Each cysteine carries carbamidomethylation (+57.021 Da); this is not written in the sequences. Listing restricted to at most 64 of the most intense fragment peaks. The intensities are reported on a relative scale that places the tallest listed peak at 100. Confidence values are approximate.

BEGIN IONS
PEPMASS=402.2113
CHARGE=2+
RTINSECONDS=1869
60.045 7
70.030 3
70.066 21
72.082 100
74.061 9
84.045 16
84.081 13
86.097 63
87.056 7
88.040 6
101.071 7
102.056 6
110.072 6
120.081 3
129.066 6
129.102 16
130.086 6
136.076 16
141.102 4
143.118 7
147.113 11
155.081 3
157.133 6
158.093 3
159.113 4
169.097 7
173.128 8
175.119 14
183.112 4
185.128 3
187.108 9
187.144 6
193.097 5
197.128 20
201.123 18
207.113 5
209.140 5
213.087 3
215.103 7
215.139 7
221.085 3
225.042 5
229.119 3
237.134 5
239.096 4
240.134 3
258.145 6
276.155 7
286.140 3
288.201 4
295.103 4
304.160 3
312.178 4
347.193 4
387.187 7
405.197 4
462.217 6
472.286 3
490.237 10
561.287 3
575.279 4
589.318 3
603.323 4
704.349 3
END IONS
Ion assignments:
72.082 immonium V
86.097 immonium L/I
84.045 immonium E-H2O
129.102 y1-H2O+
84.081 immonium K-NH3
147.113 y1+
187.108 a2+
387.187 y3-H2O+
276.155 y2+
215.103 b2+
102.056 immonium E
258.145 a3+
130.086 y1-NH3+
88.040 immonium D
405.197 y3+
589.318 y5+
704.349 y6+
286.140 b3+
Peptide matches:
1) VDAIEEK - 99%
Modified residues: none
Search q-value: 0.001
Species: Danio rerio
Precursor neutral mass: 802.408 Da

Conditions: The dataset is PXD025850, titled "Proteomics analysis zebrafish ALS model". Taxonomy: Danio rerio. Proteomics of 6 day old zebrafish larvae comparing a stable C9orf72 knockdown line (C9-miR, synthetic miRNA) with wild-type siblings. The study asks how reduced C9orf72 function alters the larval proteome in an ALS/FTD model. Conditions of this sample: material: whole larvae; time: 6 days post fertilization. Digestion enzyme: trypsin. Instrument | Q Exactive.